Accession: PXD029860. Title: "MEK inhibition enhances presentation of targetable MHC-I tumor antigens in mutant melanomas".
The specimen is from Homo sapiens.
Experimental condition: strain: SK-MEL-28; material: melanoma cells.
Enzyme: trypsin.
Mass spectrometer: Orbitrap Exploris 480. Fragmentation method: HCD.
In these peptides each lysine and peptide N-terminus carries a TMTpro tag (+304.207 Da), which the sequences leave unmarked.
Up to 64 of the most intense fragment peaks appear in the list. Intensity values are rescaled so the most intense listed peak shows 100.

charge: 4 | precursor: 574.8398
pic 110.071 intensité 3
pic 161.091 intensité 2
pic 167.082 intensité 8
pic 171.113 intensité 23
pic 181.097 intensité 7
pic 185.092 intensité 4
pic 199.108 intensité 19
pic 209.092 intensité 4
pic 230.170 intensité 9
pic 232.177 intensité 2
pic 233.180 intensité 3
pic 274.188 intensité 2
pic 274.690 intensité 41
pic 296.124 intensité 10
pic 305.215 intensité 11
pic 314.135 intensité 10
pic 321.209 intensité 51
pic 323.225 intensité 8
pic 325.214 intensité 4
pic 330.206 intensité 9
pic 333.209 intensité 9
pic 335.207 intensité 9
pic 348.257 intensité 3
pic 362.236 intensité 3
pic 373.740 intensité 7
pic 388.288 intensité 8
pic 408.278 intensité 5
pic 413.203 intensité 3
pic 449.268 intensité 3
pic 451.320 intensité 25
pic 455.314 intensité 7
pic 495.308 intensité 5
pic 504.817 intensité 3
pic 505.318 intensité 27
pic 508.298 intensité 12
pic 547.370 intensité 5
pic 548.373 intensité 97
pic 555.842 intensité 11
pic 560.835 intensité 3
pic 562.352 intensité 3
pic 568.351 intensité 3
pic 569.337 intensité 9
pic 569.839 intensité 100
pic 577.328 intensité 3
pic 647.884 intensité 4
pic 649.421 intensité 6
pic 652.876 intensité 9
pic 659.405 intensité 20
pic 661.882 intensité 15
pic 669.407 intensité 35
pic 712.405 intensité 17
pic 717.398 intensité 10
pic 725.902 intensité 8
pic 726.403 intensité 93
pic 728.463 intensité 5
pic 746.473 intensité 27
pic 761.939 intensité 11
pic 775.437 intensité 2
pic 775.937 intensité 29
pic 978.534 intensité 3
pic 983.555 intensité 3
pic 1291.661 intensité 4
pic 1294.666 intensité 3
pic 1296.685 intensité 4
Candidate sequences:
#1 GSQKEPSEVPTPK - confident, 99%
PTMs: only the fixed ones; Chemical formula: C83[13C]21H173N19[15N]6O31; Precursor error: +2.0 ppm; Cleavages seen: 11 of 12; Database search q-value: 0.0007; Organism: Homo sapiens; Stretches of unproven order: P6-S7
Peak annotations: PS-H2O internal = 167.082 | PT-CO internal = 171.113 | PT-H2O internal = 181.097 | PS internal = 185.092 | PT internal = 199.108 | y2++ = 274.690 | EPS-H2O internal = 296.124 | tag ion = 305.215 | EPS internal = 314.135 | y3++ = 325.214 | b1 = 362.236 | y4++ = 373.740 | PSEV internal = 413.203 | b2 = 449.268 | y1 = 451.320 | b4++ = 505.318 | y2 = 548.373 | b5-H2O++ = 560.835 | KE internal = 562.352 | b5++ = 569.839 | b3 = 577.328 | y3 = 649.421 | b7-H2O++ = 652.876 | KEP internal = 659.405 | b7++ = 661.882 | b8-H2O++ = 717.398 | b8++ = 726.403 | y4-H2O = 728.463 | y4 = 746.473 | b9++ = 775.937